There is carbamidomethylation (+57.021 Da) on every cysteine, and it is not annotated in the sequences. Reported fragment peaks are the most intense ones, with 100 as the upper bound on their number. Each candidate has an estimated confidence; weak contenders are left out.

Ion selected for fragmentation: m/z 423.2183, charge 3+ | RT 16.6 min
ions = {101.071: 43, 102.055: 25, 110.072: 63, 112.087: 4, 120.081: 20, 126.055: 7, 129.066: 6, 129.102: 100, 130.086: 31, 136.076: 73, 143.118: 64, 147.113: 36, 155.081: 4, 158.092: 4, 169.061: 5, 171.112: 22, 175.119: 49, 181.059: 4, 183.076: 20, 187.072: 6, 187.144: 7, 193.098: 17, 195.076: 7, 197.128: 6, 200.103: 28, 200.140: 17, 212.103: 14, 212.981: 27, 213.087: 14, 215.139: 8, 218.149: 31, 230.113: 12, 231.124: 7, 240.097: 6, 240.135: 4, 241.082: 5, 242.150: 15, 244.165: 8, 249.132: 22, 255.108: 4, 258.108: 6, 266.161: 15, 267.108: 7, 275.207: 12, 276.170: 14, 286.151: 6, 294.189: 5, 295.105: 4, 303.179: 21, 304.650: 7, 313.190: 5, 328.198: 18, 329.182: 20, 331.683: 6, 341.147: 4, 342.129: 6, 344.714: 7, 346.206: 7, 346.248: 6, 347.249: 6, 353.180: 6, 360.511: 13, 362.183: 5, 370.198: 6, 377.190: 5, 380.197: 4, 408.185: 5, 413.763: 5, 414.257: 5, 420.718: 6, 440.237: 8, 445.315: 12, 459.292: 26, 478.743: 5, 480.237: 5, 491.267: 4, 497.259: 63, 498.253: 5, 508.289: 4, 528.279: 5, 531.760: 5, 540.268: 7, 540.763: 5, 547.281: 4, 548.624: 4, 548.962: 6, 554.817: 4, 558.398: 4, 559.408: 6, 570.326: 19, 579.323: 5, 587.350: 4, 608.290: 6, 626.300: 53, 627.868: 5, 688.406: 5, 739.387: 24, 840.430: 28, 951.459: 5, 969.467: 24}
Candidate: VAQETLEGHQR 0.99
Molecular formula: C52H86N18O19
Error: +1.1 ppm
Measured neutral mass: 1266.633 Da
Order not shown by the fragments: V1-A2
Fragment matches: 143.118 a2+ | 497.259 y4+ | 110.072 immonium H | 626.300 y5+ | 175.119 y1+ | 101.071 immonium Q | 840.430 y7+ | 102.055 immonium E | 739.387 y6+ | 969.467 y8+ | 249.132 y4++ | 171.112 b2+ | 303.179 y2+ | 440.237 y3+ | 304.650 y5-H2O++ | 540.268 y9-H2O++ | 286.151 y2-NH3+ | 420.718 y7++ | 608.290 y5-H2O+ | 370.198 y6++ | 480.237 y4-NH3+ | 540.763 y9-NH3++ | 951.459 y8-H2O+ | 158.092 y1-NH3+ | 112.087 immonium R-NH3
Further peaks fit a co-eluting peptide: KHELATQIQAK (3+), giving 147.113 y1+ | 218.149 y2+ | 266.161 b2+ | 346.206 y3+ | 459.292 y4+ | 508.289 b4+ | 579.323 b5+ | 587.350 y5+

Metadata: Sample species: Dreissena polymorpha. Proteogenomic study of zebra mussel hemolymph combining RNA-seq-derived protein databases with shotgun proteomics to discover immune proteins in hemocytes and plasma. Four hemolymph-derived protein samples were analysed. Protease used: trypsin. Data were collected on Q Exactive.